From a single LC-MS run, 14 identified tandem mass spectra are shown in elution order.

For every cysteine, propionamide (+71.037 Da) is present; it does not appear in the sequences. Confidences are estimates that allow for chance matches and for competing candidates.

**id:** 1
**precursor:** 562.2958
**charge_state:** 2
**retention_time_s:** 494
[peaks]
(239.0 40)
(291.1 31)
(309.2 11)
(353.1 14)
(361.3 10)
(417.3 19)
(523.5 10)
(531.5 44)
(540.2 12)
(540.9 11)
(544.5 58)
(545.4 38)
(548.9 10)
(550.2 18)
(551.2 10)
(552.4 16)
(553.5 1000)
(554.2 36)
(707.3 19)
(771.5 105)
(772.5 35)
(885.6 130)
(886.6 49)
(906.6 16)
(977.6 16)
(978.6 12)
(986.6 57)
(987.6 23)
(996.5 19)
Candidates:
* HTNPTGVAQAK [99%]
Chemical formula: C47H78N16O16; Calculated mass: 1122.5782 Da; Error: -1.0 ppm; Precursor neutral mass: 1122.577 Da; Order not fixed by the main ion series: P4-V7, A8-A10
Annotation: 239.0 is b(2); 417.3 is y(4); 553.5 is precursor-H2O 2+; 771.5 is y(8); 772.5 is y(8) isotope; 885.6 is y(9); 886.6 is y(9) isotope; 977.6 is b(10); 978.6 is b(10) isotope; 986.6 is y(10); 987.6 is y(10) isotope

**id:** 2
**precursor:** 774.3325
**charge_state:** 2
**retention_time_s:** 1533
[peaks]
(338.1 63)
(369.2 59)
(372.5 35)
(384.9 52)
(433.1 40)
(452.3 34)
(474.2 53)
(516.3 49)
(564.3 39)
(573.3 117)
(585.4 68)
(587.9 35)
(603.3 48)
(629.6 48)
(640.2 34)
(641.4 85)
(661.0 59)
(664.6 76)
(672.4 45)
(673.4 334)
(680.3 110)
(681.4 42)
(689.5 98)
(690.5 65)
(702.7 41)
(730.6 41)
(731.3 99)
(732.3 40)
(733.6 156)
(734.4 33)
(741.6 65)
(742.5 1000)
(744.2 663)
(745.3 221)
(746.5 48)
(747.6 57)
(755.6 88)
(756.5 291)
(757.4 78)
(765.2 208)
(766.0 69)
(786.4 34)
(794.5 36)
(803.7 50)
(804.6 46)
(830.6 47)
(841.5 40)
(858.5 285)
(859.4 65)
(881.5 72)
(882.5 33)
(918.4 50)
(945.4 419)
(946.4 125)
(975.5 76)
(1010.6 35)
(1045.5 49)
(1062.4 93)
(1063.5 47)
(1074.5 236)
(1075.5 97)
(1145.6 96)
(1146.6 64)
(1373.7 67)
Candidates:
* SDSLAESNPMM(ox)GHR [85%]
* SDSLAESNPM(ox)MGHR [15%]
Same sequence; the site is what is uncertain.
Chemical formula: C60H98N20O24S2; Calculated mass: 1546.6504 Da; Error: +0.0 ppm; Precursor neutral mass: 1546.650 Da; Order not fixed by the main ion series: S1-D2, S3-L4, P9-M10, G12-H13
Annotation, assuming the first: 369.2 is y(3); 474.2 is b(5); 516.3 is y(4); 573.3 is y(10) 2+; 585.4 is b(6)-H2O; 603.3 is b(6); 672.4 is b(7)-H2O; 673.4 is y(12) 2+; 744.2 is y(6); 745.3 is y(6) isotope; 765.2 is precursor-H2O 2+; 786.4 is b(8)-H2O; 841.5 is y(7)-NH3; 858.5 is y(7); 859.4 is y(7) isotope; 945.4 is y(8); 946.4 is y(8) isotope; 1074.5 is y(9); 1075.5 is y(9) isotope; 1145.6 is y(10); 1146.6 is y(10) isotope; 1373.7 is b(13)

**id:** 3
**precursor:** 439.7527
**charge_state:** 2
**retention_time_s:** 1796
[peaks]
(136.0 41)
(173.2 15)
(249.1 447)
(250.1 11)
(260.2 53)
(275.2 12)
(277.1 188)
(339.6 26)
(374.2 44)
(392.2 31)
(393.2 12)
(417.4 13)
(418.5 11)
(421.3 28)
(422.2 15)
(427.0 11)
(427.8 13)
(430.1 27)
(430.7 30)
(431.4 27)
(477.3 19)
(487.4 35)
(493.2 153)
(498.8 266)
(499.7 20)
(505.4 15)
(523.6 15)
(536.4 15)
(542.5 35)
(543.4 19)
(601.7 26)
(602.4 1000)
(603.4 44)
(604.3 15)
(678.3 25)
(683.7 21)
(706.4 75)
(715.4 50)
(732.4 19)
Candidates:
* YLIDINK [90%]
Chemical formula: C41H67N9O12; Calculated mass: 877.4909 Da; Error: -0.1 ppm; Precursor neutral mass: 877.491 Da; Order not fixed by the main ion series: Y1-L2, I3-D4, I5-K7
Annotation: 249.1 is a(2); 277.1 is b(2); 374.2 is y(3); 430.7 is precursor-H2O 2+; 487.4 is b(4)-H2O; 602.4 is y(5); 603.4 is y(5) isotope

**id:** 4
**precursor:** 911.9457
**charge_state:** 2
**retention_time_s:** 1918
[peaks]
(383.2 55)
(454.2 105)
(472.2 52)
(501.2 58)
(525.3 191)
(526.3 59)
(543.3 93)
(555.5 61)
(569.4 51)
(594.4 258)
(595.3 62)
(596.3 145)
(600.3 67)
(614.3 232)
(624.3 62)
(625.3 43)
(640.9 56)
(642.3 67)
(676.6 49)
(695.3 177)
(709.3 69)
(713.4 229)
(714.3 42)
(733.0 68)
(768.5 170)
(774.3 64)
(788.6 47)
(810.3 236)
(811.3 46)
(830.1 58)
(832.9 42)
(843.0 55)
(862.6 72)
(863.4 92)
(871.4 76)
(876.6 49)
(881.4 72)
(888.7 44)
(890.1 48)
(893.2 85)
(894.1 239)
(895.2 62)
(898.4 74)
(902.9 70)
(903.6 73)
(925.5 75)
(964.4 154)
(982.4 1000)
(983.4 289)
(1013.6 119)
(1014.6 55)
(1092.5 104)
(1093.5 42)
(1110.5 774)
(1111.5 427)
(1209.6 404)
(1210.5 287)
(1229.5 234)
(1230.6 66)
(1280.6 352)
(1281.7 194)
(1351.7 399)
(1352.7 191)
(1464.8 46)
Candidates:
* ASEALAAVKGDTDMSGATK [99%]
Chemical formula: C74H127N21O30S; Calculated mass: 1821.8778 Da; Error: -0.5 ppm; Precursor neutral mass: 1821.877 Da; Order not fixed by the main ion series: M14-K19
Annotation: 454.2 is b(5)-H2O; 472.2 is b(5); 525.3 is b(6)-H2O; 543.3 is b(6); 594.4 is y(6); 595.3 is y(6) isotope; 596.3 is b(7)-H2O; 614.3 is b(7); 640.9 is y(13) 2+; 695.3 is b(8)-H2O; 709.3 is y(7); 713.4 is b(8); 714.3 is b(8) isotope; 733.0 is y(15) 2+; 768.5 is y(16) 2+; 810.3 is y(8); 811.3 is y(8) isotope; 832.9 is y(17) 2+; 876.6 is y(18) 2+; 898.4 is b(10); 902.9 is precursor-H2O 2+; 925.5 is y(9); 964.4 is y(10)-H2O; 982.4 is y(10); 983.4 is y(10) isotope; 1013.6 is b(11); 1014.6 is b(11) isotope; 1092.5 is y(11)-H2O; 1110.5 is y(11); 1111.5 is y(11) isotope; 1209.6 is y(12); 1210.5 is y(12) isotope; 1229.5 is b(13); 1230.6 is b(13) isotope; 1280.6 is y(13); 1281.7 is y(13) isotope; 1351.7 is y(14); 1352.7 is y(14) isotope; 1464.8 is y(15)

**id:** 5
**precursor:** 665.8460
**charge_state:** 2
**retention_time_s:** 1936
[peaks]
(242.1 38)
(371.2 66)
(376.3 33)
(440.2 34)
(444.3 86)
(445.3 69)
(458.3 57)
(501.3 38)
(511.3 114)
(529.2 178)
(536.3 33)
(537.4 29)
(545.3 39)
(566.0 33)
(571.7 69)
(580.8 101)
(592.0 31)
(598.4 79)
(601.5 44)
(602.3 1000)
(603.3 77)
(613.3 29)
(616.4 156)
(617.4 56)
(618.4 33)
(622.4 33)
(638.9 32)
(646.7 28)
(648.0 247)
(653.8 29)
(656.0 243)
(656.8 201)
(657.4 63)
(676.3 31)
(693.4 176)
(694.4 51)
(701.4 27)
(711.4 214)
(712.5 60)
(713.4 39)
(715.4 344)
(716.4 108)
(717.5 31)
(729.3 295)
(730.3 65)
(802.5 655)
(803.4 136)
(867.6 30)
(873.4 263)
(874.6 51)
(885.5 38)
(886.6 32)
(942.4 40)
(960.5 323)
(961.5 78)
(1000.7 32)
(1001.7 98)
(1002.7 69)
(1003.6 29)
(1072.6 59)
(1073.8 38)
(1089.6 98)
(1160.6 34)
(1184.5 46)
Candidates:
* GLAESASLPESAAK [99%]
Chemical formula: C56H95N15O22; Calculated mass: 1329.6776 Da; Error: -0.1 ppm; Precursor neutral mass: 1329.677 Da; Order not fixed by the main ion series: G1-L2, P9-E10, S11-A13
Annotation: 242.1 is b(3); 371.2 is b(4); 376.3 is y(4); 440.2 is b(5)-H2O; 458.3 is b(5); 501.3 is a(6); 511.3 is b(6)-H2O; 529.2 is b(6); 545.3 is y(11) 2+; 580.8 is y(12) 2+; 598.4 is b(7)-H2O; 602.3 is y(6); 603.3 is y(6) isotope; 616.4 is b(7); 617.4 is b(7) isotope; 701.4 is a(8); 711.4 is b(8)-H2O; 712.5 is b(8)-H2O isotope; 715.4 is y(7); 716.4 is y(7) isotope; 729.3 is b(8); 730.3 is b(8) isotope; 802.5 is y(8); 803.4 is y(8) isotope; 873.4 is y(9); 874.6 is y(9) isotope; 942.4 is y(10)-H2O; 960.5 is y(10); 961.5 is y(10) isotope; 1089.6 is y(11); 1160.6 is y(12); 1184.5 is b(13)

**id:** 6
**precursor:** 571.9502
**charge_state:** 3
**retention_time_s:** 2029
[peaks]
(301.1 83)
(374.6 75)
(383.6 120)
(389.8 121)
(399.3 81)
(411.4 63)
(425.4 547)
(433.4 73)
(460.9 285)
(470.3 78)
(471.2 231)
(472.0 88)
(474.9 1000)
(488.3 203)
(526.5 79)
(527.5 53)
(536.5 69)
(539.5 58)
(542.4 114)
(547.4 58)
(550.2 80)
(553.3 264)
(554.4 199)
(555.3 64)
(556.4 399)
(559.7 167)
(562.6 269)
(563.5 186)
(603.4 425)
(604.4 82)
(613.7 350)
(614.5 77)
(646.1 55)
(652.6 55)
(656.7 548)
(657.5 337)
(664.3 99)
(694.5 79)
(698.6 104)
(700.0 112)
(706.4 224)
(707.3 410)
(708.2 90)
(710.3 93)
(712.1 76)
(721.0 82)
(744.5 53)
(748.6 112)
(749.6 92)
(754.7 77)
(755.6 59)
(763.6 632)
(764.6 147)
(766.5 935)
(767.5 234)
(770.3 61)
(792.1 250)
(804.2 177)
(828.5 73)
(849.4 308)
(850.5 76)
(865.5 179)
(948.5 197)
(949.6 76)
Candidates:
* YHPHGDAAVYDTLVR [99%]
Chemical formula: C77H112N22O23; Calculated mass: 1712.8271 Da; Error: +1.0 ppm; Precursor neutral mass: 1712.829 Da; Order not fixed by the main ion series: Y1-H2, P3-D6
Annotation: 301.1 is b(2); 389.8 is b(7) 2+; 425.4 is b(8) 2+; 433.4 is y(7) 2+; 470.3 is y(4)-H2O; 474.9 is b(9) 2+; 488.3 is y(4); 547.4 is b(10)-H2O 2+; 556.4 is b(10) 2+; 603.4 is y(5); 604.4 is y(5) isotope; 613.7 is b(11) 2+; 664.3 is b(12) 2+; 707.3 is b(6); 708.2 is b(6) isotope; 721.0 is b(13) 2+; 766.5 is y(6); 767.5 is y(6) isotope; 770.3 is b(14) 2+; 849.4 is b(8); 850.5 is b(8) isotope; 865.5 is y(7); 948.5 is b(9); 949.6 is b(9) isotope

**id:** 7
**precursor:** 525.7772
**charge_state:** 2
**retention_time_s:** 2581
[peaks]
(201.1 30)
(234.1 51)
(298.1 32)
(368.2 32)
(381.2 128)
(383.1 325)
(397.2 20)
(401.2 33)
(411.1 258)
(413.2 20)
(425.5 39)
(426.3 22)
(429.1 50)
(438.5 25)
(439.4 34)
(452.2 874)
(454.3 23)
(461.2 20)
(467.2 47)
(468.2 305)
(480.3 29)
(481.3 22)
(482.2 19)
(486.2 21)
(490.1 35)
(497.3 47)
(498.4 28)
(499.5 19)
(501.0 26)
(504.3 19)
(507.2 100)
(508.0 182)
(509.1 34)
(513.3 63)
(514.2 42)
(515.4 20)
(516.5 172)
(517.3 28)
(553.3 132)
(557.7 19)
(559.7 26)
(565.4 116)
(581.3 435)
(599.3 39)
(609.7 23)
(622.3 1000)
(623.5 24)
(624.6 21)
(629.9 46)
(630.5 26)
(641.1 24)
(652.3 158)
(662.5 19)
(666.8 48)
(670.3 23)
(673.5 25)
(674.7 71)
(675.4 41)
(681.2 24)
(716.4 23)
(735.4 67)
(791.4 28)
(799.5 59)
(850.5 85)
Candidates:
* EADIGIAFSK [99%]
Chemical formula: C47H75N11O16; Calculated mass: 1049.5393 Da; Error: +0.5 ppm; Precursor neutral mass: 1049.540 Da; Order not fixed by the main ion series: E1-A2, S9-K10
Annotation: 201.1 is b(2); 234.1 is y(2); 298.1 is b(3)-H2O; 381.2 is y(3); 401.2 is a(4); 411.1 is b(4)-H2O; 429.1 is b(4); 452.2 is y(4); 468.2 is b(5)-H2O; 486.2 is b(5); 516.5 is precursor-H2O 2+; 565.4 is y(5); 581.3 is b(6)-H2O; 599.3 is b(6); 622.3 is y(6); 623.5 is y(6) isotope; 652.3 is b(7)-H2O; 670.3 is b(7); 735.4 is y(7); 850.5 is y(8)

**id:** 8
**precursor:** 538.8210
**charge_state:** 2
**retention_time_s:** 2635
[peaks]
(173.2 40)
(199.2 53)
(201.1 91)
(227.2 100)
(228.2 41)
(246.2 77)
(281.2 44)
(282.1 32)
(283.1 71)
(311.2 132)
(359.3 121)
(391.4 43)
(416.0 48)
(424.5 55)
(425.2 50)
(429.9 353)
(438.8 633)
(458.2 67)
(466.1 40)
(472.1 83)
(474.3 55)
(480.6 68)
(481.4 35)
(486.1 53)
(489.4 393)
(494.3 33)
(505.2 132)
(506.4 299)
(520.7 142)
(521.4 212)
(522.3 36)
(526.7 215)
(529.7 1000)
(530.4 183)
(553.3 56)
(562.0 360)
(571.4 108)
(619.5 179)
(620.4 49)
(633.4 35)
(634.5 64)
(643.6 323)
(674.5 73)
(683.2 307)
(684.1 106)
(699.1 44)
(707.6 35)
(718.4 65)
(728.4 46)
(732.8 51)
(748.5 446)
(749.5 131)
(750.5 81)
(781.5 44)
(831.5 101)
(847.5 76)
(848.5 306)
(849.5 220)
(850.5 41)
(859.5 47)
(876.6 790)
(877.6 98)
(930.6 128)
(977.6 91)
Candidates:
* VTQELFIVK [99%]
Chemical formula: C51H85N11O14; Calculated mass: 1075.6277 Da; Error: -0.3 ppm; Precursor neutral mass: 1075.627 Da; Order not fixed by the main ion series: none
Annotation: 173.2 is a(2); 201.1 is b(2); 246.2 is y(2); 311.2 is b(3)-H2O; 359.3 is y(3); 438.8 is y(7) 2+; 458.2 is b(4); 489.4 is y(8) 2+; 506.4 is y(4); 529.7 is precursor-H2O 2+; 553.3 is b(5)-H2O; 571.4 is b(5); 619.5 is y(5); 620.4 is y(5) isotope; 718.4 is b(6); 748.5 is y(6); 749.5 is y(6) isotope; 831.5 is b(7); 859.5 is y(7)-NH3; 876.6 is y(7); 877.6 is y(7) isotope; 930.6 is b(8); 977.6 is y(8)

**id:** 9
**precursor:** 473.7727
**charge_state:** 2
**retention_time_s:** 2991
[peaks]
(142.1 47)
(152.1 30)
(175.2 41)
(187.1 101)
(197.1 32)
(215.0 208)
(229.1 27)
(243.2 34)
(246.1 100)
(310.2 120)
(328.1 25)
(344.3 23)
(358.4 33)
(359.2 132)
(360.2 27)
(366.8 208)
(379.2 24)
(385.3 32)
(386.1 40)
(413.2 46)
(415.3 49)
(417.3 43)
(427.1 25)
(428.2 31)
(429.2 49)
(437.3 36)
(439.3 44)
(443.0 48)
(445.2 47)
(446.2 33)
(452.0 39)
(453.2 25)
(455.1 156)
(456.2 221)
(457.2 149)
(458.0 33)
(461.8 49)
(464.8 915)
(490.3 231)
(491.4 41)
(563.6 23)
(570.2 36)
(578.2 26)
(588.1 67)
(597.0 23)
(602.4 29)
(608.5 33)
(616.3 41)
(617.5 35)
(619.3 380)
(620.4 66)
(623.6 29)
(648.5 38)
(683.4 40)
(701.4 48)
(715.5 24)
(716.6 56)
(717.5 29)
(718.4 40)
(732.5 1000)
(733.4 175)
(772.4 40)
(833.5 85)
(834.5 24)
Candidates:
* LTLEMLAR [99%]
Chemical formula: C41H75N11O12S; Calculated mass: 945.5317 Da; Error: -0.9 ppm; Precursor neutral mass: 945.531 Da; Order not fixed by the main ion series: none
Annotation: 175.2 is y(1); 187.1 is a(2); 197.1 is b(2)-H2O; 215.0 is b(2); 229.1 is y(2)-NH3; 246.1 is y(2); 310.2 is b(3)-H2O; 328.1 is b(3); 359.2 is y(3); 360.2 is y(3) isotope; 366.8 is y(6) 2+; 439.3 is b(4)-H2O; 464.8 is precursor-H2O 2+; 490.3 is y(4); 491.4 is y(4) isotope; 570.2 is b(5)-H2O; 619.3 is y(5); 620.4 is y(5) isotope; 683.4 is b(6)-H2O; 701.4 is b(6); 732.5 is y(6); 733.4 is y(6) isotope; 772.4 is b(7); 833.5 is y(7); 834.5 is y(7) isotope

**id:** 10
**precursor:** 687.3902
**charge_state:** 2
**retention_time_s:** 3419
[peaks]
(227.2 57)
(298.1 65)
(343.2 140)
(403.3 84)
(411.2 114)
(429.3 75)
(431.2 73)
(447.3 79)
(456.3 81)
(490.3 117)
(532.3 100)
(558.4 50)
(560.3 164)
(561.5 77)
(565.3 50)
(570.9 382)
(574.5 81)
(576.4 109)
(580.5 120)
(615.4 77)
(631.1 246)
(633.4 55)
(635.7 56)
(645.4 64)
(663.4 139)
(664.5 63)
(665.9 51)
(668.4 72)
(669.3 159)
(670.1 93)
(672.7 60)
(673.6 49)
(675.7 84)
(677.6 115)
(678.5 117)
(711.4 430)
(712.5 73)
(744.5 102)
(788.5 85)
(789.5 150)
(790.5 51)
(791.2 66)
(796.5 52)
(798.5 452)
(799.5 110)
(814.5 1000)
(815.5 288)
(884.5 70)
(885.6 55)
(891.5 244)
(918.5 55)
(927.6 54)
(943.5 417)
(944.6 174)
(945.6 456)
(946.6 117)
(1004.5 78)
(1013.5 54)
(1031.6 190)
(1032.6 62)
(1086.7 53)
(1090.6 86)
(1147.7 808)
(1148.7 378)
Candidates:
* ILGFEPQVTLEK [95%]
Chemical formula: C64H104N14O19; Calculated mass: 1372.7602 Da; Error: +4.1 ppm; Precursor neutral mass: 1372.766 Da; Order not fixed by the main ion series: P6-V8, T9-K12
Annotation: 227.2 is b(2); 403.3 is a(4); 431.2 is b(4); 490.3 is y(4); 532.3 is a(5); 560.3 is b(5); 561.5 is b(5) isotope; 565.3 is y(10)-H2O 2+; 574.5 is y(10) 2+; 631.1 is y(11) 2+; 678.5 is precursor-H2O 2+; 796.5 is y(7)-H2O; 814.5 is y(7); 815.5 is y(7) isotope; 884.5 is b(8); 943.5 is y(8); 944.6 is y(8) isotope; 1090.6 is y(9); 1147.7 is y(10); 1148.7 is y(10) isotope

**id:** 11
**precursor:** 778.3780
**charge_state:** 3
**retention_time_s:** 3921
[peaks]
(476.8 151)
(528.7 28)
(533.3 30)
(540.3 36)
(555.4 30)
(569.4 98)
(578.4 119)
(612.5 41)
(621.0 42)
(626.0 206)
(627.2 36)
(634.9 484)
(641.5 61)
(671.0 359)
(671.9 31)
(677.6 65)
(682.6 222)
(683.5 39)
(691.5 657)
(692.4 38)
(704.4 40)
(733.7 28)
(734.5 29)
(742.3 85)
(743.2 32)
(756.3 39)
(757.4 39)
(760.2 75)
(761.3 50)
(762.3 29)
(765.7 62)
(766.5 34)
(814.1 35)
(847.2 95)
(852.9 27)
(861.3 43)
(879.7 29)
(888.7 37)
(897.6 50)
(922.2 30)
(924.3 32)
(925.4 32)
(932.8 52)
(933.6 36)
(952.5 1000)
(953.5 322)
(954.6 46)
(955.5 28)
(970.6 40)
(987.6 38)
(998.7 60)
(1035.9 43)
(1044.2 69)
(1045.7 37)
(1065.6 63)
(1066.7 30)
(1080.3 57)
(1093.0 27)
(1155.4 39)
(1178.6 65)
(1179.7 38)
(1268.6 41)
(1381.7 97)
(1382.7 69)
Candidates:
* GGGGFHDPDDTVLIPITTAMYR [99%]
Chemical formula: C103H157N27O33S; Calculated mass: 2332.1158 Da; Error: -1.5 ppm; Precursor neutral mass: 2332.112 Da; Order not fixed by the main ion series: G1-T11, P15-I16, A19-R22
Annotation: 476.8 is y(8) 2+; 528.7 is b(11) 2+; 540.3 is y(4); 569.4 is b(12)-H2O 2+; 578.4 is b(12) 2+; 626.0 is b(13)-H2O 2+; 634.9 is b(13) 2+; 641.5 is y(5); 682.6 is b(14)-H2O 2+; 691.5 is b(14) 2+; 742.3 is y(6); 743.2 is y(6) isotope; 847.2 is b(17) 2+; 897.6 is b(18) 2+; 952.5 is y(8); 953.5 is y(8) isotope; 1065.6 is y(9); 1066.7 is y(9) isotope; 1178.6 is y(10); 1179.7 is y(10) isotope; 1268.6 is b(13); 1381.7 is b(14); 1382.7 is b(14) isotope

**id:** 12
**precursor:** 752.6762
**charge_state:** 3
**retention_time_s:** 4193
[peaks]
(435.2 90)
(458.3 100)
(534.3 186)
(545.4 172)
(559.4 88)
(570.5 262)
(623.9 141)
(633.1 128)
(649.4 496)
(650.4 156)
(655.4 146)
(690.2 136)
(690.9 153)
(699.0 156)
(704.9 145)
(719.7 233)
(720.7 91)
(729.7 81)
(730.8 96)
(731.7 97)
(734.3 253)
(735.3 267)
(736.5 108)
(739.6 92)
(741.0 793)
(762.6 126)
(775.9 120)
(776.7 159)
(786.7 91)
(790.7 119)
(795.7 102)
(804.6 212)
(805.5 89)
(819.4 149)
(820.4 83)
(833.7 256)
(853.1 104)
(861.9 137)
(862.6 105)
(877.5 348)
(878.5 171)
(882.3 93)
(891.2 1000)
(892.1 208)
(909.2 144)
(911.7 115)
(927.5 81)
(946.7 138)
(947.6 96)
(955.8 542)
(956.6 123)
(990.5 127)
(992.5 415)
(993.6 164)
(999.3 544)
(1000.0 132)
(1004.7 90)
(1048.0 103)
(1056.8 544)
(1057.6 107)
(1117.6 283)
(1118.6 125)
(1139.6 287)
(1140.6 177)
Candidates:
* GSDSEDDLKGLFDDLDVNSSK [99%]
Chemical formula: C93H146N24O41; Calculated mass: 2255.0077 Da; Error: -0.4 ppm; Precursor neutral mass: 2255.007 Da; Order not fixed by the main ion series: G1-S2, G10-L11, N18-K21
Annotation: 435.2 is y(4); 534.3 is y(5); 559.4 is b(11) 2+; 570.5 is y(10) 2+; 633.1 is b(12) 2+; 649.4 is y(6); 650.4 is y(6) isotope; 655.4 is y(12) 2+; 719.7 is y(13) 2+; 762.6 is y(7); 775.9 is y(14) 2+; 804.6 is b(15) 2+; 819.4 is b(8); 820.4 is b(8) isotope; 833.7 is y(15) 2+; 861.9 is b(16) 2+; 877.5 is y(8); 878.5 is y(8) isotope; 891.2 is y(16) 2+; 911.7 is b(17) 2+; 955.8 is y(17) 2+; 992.5 is y(9); 993.6 is y(9) isotope; 999.3 is y(18) 2+; 1056.8 is y(19) 2+; 1117.6 is b(11); 1118.6 is b(11) isotope; 1139.6 is y(10); 1140.6 is y(10) isotope

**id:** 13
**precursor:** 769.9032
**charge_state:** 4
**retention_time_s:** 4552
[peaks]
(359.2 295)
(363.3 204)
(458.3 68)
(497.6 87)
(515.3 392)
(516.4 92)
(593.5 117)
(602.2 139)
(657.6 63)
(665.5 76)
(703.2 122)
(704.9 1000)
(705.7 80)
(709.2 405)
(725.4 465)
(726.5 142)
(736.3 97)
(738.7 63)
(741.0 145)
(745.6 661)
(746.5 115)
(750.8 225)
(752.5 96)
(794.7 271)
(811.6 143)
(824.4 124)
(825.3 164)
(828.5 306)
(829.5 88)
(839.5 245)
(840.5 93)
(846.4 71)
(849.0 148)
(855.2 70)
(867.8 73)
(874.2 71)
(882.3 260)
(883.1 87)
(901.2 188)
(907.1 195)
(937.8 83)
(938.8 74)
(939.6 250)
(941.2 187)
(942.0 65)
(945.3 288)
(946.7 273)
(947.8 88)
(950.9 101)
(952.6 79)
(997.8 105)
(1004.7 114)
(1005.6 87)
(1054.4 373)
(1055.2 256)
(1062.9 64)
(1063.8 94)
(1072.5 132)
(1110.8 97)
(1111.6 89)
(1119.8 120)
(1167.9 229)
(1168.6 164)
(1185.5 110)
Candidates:
* ILPEEDMPFLEDGTPVELVLNPLGVPSR [90%]
Chemical formula: C139H222N32O44S; Calculated mass: 3075.5838 Da; Error: -0.0 ppm; Precursor neutral mass: 3075.584 Da; Order not fixed by the main ion series: I1-M7, P8-F9, G13-T14, P15-V19, P22-L23, P26-R28
Annotation: 359.2 is y(3); 363.3 is y(7) 2+; 458.3 is y(4); 515.3 is y(5); 516.4 is y(5) isotope; 725.4 is y(7); 726.5 is y(7) isotope; 745.6 is y(14) 2+; 794.7 is b(14) 2+; 824.4 is y(16) 2+; 828.5 is b(7); 829.5 is b(7) isotope; 839.5 is y(8); 840.5 is y(8) isotope; 882.3 is y(17) 2+; 946.7 is y(18) 2+; 952.6 is y(9); 1004.7 is b(18)-H2O 2+; 1054.4 is b(19)-H2O 2+; 1072.5 is b(9); 1119.8 is b(20) 2+; 1185.5 is b(10)

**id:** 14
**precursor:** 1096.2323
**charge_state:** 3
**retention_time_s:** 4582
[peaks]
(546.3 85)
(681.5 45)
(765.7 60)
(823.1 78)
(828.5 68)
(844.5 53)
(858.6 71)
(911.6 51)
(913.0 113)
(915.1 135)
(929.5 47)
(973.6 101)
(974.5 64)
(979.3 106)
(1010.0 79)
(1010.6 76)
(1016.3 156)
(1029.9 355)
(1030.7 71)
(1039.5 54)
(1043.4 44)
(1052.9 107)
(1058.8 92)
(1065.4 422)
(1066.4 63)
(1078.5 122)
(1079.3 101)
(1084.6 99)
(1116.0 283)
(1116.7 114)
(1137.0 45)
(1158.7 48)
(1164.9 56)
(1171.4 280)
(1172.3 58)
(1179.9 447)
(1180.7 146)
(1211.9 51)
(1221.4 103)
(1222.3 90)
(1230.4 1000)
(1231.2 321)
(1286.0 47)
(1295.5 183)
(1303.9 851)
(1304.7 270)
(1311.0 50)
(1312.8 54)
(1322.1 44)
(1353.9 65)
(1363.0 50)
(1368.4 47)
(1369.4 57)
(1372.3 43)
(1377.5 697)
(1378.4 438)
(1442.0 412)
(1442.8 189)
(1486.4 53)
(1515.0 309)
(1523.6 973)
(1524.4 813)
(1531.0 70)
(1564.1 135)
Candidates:
* LQYEFFTQTATQLADSVEKIEQAVGTGLAK [99%]
Chemical formula: C147H232N36O49; Calculated mass: 3285.6769 Da; Error: -0.6 ppm; Precursor neutral mass: 3285.675 Da; Order not fixed by the main ion series: S16-I20, A23-V24, G25-K30
Annotation: 546.3 is y(6); 765.7 is y(15) 2+; 823.1 is y(16) 2+; 828.5 is b(6); 844.5 is y(9); 858.6 is y(17) 2+; 915.1 is y(18) 2+; 929.5 is b(7); 973.6 is y(10); 974.5 is y(10) isotope; 979.3 is y(19) 2+; 1016.3 is y(28) 3+; 1029.9 is y(20) 2+; 1039.5 is b(8)-H2O; 1058.8 is y(29) 3+; 1065.4 is y(21) 2+; 1116.0 is y(22) 2+; 1158.7 is b(9); 1179.9 is y(23) 2+; 1230.4 is y(24) 2+; 1286.0 is b(22) 2+; 1303.9 is y(25) 2+; 1368.4 is y(26)-H2O 2+; 1377.5 is y(26) 2+; 1442.0 is y(27) 2+; 1523.6 is y(28) 2+

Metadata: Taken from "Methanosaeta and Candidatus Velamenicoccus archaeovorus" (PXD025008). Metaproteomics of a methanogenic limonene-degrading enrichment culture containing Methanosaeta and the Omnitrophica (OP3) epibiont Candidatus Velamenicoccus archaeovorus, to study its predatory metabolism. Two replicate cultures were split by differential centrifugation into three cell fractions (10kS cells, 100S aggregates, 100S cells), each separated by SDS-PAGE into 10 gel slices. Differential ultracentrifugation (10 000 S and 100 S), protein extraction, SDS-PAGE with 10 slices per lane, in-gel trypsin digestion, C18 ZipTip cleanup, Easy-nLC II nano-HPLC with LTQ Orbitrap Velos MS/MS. Protein digestion was performed with trypsin. Fragmentation was carried out by CID, with LTQ Orbitrap Velos as the instrument. Fragment tolerance: 0.5 m/z.